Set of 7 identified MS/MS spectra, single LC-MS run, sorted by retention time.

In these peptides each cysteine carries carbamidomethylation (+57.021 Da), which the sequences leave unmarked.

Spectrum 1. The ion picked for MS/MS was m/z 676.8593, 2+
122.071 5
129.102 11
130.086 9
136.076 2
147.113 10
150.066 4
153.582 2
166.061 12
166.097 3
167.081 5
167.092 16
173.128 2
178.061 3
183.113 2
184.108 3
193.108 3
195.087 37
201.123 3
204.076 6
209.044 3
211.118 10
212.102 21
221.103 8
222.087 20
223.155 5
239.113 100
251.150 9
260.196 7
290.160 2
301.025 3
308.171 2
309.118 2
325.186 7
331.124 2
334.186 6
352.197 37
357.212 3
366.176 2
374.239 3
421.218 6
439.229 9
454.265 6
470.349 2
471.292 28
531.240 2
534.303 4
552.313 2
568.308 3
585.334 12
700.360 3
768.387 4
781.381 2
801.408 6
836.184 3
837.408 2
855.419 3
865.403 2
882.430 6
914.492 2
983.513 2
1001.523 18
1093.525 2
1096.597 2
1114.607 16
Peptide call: THLSLTDNPNIK, 99%
Theoretical neutral mass: 1351.7096 Da; Protein's organism: Kuenenia stuttgartiensis; Order taken from the database: T1-H2
Identified fragments:
y1-H2O	129.10
y1-NH3	130.09
y1	147.11
LS-CO internal	173.13
LS-H2O internal	183.11
NP-CO internal	184.11
LS internal	201.12
a2	211.12
NP internal	212.10
b2-H2O	221.10
HL-CO internal	223.16
b2	239.11
HL internal	251.15
y2	260.20
PNI internal	325.19
TDN internal	331.12
b3-H2O	334.19
b3	352.20
y3-NH3	357.21
y3	374.24
b4-H2O	421.22
b4	439.23
y4-NH3	454.27
y4	471.29
b5-H2O	534.30
b5	552.31
y5-NH3	568.31
y5	585.33
y6	700.36
b7	768.39
y7	801.41
b8-NH3	865.40
b8	882.43
y8	914.49
y9-H2O	983.51
y9	1001.52
b10	1093.53
y10-H2O	1096.60
y10	1114.61

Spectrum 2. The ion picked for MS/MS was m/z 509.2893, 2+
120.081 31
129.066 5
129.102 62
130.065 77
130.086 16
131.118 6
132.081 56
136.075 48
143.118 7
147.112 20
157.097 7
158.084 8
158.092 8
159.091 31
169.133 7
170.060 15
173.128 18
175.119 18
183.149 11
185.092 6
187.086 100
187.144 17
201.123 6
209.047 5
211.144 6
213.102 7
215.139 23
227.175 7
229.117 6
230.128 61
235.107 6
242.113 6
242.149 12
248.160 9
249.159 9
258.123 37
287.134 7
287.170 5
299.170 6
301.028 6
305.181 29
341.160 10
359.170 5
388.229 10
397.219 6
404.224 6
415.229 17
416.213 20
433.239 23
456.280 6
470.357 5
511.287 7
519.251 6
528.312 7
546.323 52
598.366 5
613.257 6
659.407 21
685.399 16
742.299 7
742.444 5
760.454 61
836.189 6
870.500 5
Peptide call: AWTILQGTK, 99%
Theoretical neutral mass: 1016.5655 Da; Protein's organism: Kuenenia stuttgartiensis; Order taken from the database: A1-W2
Identified fragments:
y1-H2O	129.10
y1-NH3	130.09
y1	147.11
W immonium	159.09
a2	230.13
y2	248.16
b2	258.12
QGT internal	287.13
y3-H2O	287.17
LQG internal	299.17
y3	305.18
b3-H2O	341.16
b3	359.17
y4-H2O	415.23
y4-NH3	416.21
y4	433.24
TILQ internal	456.28
y5-H2O	528.31
y5	546.32
y6	659.41
y7-H2O	742.44
y7	760.45

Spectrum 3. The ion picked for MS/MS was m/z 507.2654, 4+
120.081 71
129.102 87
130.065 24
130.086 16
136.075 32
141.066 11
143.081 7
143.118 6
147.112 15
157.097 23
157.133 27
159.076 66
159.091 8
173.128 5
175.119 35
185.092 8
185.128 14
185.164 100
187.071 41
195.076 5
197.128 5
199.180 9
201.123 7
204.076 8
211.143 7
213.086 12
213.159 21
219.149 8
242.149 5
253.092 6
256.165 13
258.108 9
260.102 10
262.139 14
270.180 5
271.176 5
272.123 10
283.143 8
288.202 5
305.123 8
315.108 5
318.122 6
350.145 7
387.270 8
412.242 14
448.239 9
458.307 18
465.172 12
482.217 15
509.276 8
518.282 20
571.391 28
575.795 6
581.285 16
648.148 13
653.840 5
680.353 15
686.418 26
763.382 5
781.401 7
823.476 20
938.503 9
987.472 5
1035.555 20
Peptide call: DAAAILAGVKESHDSISVDK, 90%
Theoretical neutral mass: 2025.0378 Da; Protein's organism: Kuenenia stuttgartiensis; Order taken from the database: D1-A2, A4-E11, S12-H13, D14-I16, S17-V18
Identified fragments:
y1-H2O	129.10
y1-NH3	130.09
y1	147.11
a2	159.08
b2	187.07
b3	258.11
y2	262.14
y4	448.24
y7	763.38
b16-NH3²⁺	781.40
y9	987.47

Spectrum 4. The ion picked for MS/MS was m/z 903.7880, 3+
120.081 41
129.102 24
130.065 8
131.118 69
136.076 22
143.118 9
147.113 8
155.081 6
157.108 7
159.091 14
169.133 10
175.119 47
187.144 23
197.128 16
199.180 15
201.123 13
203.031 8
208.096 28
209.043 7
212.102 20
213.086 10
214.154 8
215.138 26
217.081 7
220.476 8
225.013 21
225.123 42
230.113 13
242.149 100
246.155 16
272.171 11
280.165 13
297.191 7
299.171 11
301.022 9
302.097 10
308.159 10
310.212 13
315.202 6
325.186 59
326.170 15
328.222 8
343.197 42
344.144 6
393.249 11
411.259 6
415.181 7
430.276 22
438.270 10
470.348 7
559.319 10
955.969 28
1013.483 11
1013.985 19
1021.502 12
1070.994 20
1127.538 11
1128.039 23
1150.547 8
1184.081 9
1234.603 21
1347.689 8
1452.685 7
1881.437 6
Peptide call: LQTLLDDALEQYREGNYQEAIAR, 99%
Theoretical neutral mass: 2708.3406 Da; Order taken from the database: L1-Q2, A8-R13, G15-Q18, A20-I21
Identified fragments:
Y immonium	136.08
y1-H2O	157.11
y1	175.12
TL-CO internal	187.14
TL-H2O internal	197.13
QT-H2O internal	212.10
a2	214.15
TL internal	215.14
b2-NH3	225.12
QT internal	230.11
b2	242.15
y2	246.16
y5²⁺	280.17
DDA internal	302.10
TLL-H2O internal	310.21
a3	315.20
b3-H2O	325.19
b3-NH3	326.17
TLL internal	328.22
b3	343.20
LDD internal	344.14
LDDA internal	415.18
y4	430.28
b4-H2O	438.27
y5	559.32
y16²⁺	955.97
y17²⁺	1013.48
y17²⁺ isotope	1013.99
y9	1021.50
y18²⁺	1070.99
y19²⁺	1127.54
y19²⁺ isotope	1128.04
y10	1150.55
y20²⁺	1184.08
y21²⁺	1234.60
y12-NH3	1452.69

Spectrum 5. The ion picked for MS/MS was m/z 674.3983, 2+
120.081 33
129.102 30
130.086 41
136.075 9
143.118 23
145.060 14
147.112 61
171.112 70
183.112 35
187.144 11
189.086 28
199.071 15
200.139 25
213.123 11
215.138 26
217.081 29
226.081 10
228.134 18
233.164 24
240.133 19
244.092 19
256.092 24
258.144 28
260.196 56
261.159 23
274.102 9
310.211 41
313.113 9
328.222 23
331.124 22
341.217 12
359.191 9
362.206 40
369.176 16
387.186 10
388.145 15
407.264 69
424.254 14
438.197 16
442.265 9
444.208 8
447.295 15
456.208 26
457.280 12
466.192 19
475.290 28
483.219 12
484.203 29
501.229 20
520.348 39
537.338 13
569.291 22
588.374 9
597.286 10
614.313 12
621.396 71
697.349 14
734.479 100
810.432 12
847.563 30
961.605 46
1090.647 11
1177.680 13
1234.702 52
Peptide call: IGSENILTLFIK, 99%
Theoretical neutral mass: 1346.7810 Da; Protein's organism: Kuenenia stuttgartiensis; Order taken from the database: none
Identified fragments:
F immonium	120.08
y1-H2O	129.10
y1-NH3	130.09
a2	143.12
GS internal	145.06
y1	147.11
b2	171.11
LT-CO internal	187.14
SE-CO internal	189.09
SE-H2O internal	199.07
NI-CO internal	200.14
LT internal	215.14
SE internal	217.08
EN-H2O internal	226.08
NI internal	228.13
LF-CO internal	233.16
b3-H2O	240.13
EN internal	244.09
GSE-H2O internal	256.09
b3	258.14
y2	260.20
LF internal	261.16
GSE internal	274.10
ILT-H2O internal	310.21
SEN-H2O internal	313.11
ILT internal	328.22
SEN internal	331.12
NIL internal	341.22
a4	359.19
TLF internal	362.21
b4-H2O	369.18
b4	387.19
GSEN internal	388.15
y3	407.26
NILT internal	442.27
SENI internal	444.21
LTLF internal	475.29
b5-H2O	483.22
b5-NH3	484.20
b5	501.23
y4	520.35
b6-NH3	597.29
b6	614.31
y5	621.40
y6	734.48
b8-H2O	810.43
y7	847.56
y8	961.61
y9	1090.65
y10	1177.68
y11	1234.70

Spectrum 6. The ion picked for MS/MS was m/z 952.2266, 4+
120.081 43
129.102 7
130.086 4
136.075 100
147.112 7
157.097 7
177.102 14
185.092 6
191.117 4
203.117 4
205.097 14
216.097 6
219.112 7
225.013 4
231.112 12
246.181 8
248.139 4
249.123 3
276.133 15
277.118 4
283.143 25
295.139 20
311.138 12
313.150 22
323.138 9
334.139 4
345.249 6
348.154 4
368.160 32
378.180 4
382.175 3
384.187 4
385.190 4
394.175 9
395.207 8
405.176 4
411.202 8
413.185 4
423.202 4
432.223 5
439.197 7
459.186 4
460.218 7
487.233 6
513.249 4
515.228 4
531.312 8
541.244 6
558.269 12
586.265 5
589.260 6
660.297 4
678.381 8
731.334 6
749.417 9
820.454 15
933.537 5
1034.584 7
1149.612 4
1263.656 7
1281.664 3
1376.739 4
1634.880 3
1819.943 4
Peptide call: GFYFAPSQFEAAFVSTVHGEKEINDTIAAFGEVVK, 99%
Theoretical neutral mass: 3804.8675 Da; Protein's organism: Kuenenia stuttgartiensis; Order taken from the database: G1-F2, P6-H18, G19-E22, G31-E32
Identified fragments:
F immonium	120.08
y1-H2O	129.10
y1-NH3	130.09
Y immonium	136.08
y1	147.11
PS-CO internal	157.10
a2	177.10
PS internal	185.09
FA-CO internal	191.12
b2	205.10
SQ internal	216.10
FA internal	219.11
y2	246.18
QF-CO internal	248.14
FE-CO internal	249.12
QF internal	276.13
FE internal	277.12
FY-CO internal	283.14
PSQ-H2O internal	295.14
FY internal	311.14
PSQ internal	313.15
FGE internal	334.14
y3	345.25
FEA internal	348.15
b3	368.16
YFA internal	382.18
APSQ internal	384.19
QFE internal	405.18
PSQF internal	460.22
a4	487.23
b4	515.23
y5	531.31
a5	558.27
b5	586.27
PSQFE internal	589.26
PSQFEA internal	660.30
y6	678.38
y7	749.42
y8	820.45
y9	933.54
y10	1034.58
y11	1149.61
y12	1263.66
y13	1376.74
y17	1819.94

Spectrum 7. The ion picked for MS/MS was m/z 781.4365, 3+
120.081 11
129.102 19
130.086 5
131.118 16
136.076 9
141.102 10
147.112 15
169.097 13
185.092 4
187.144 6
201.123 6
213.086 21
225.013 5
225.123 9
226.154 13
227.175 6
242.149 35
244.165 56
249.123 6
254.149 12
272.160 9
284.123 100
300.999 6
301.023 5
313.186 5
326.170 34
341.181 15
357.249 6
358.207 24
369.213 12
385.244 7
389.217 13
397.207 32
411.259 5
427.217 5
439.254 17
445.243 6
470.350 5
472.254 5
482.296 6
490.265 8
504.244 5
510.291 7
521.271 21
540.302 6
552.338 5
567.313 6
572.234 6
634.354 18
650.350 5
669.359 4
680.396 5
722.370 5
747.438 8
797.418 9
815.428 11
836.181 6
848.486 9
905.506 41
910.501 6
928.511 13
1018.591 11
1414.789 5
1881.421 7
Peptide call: IQFTPDLLPADLLGTLIYNPK, 99%
Theoretical neutral mass: 2341.2933 Da; Protein's organism: Kuenenia stuttgartiensis; Order taken from the database: I1-Q2, P5-L7, P9-L12
Identified fragments:
F immonium	120.08
y1-H2O	129.10
y1-NH3	130.09
Y immonium	136.08
PA-CO internal	141.10
y1	147.11
PA internal	169.10
PD-CO internal	185.09
PD internal	213.09
b2-NH3	225.12
y2-H2O	226.15
LL internal	227.18
b2	242.15
y2	244.17
FT internal	249.12
LGT-H2O internal	254.15
LGT internal	272.16
PAD internal	284.12
PDL internal	326.17
y3-NH3	341.18
y3	358.21
LLGT internal	385.24
b3	389.22
LPAD internal	397.21
TPDL internal	427.22
PDLL internal	439.25
b4-H2O	472.25
b4	490.27
y4-NH3	504.24
PADLL internal	510.29
y4	521.27
PADLLG internal	567.31
y5	634.35
y6	747.44
b7-H2O	797.42
b7	815.43
y7	848.49
y8	905.51
b8-H2O	910.50
b8	928.51
y9	1018.59
y13	1414.79

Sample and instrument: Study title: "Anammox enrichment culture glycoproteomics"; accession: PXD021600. Species in the dataset: Candidatus Kuenenia stuttgartensis and Candidatus Brocadia sapporoensis. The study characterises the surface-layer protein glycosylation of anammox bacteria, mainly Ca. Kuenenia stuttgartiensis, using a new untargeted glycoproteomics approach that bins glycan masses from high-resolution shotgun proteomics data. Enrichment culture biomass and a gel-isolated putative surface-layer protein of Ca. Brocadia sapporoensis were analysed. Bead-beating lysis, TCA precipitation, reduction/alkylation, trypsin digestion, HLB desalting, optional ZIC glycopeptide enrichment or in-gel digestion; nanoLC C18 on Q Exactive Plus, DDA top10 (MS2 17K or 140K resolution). Recorded for this sample: material: enrichment culture biomass. Protein cleavage by trypsin. These are HCD spectra.